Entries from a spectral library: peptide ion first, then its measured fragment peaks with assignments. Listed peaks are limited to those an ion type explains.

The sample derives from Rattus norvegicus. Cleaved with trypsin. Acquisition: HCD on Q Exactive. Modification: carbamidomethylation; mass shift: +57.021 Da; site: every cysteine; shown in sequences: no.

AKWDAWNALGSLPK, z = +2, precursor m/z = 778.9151
mz 143.118 abund 40 "internal LG-CO"
mz 147.112 abund 39 "y1"
mz 159.092 abund 40 "imm(W)"
mz 171.113 abund 27 "internal LG"
mz 183.113 abund 24 "b2-NH3"
mz 200.140 abund 52 "b2"
mz 201.124 abund 27 "internal SL"
mz 226.156 abund 16 "y2-H2O"
mz 242.151 abund 16 "internal ALG"
mz 244.166 abund 100 "y2"
mz 386.218 abund 24 "b3"
mz 501.308 abund 17 "y5"
mz 614.391 abund 13 "y6"
mz 799.470 abund 27 "y8"
mz 985.560 abund 26 "y9"
mz 1056.583 abund 34 "y10"
mz 1171.610 abund 37 "y11"
mz 1313.677 abund 13 "b12"
mz 1357.689 abund 55 "y12"
Estimated probability: 0.99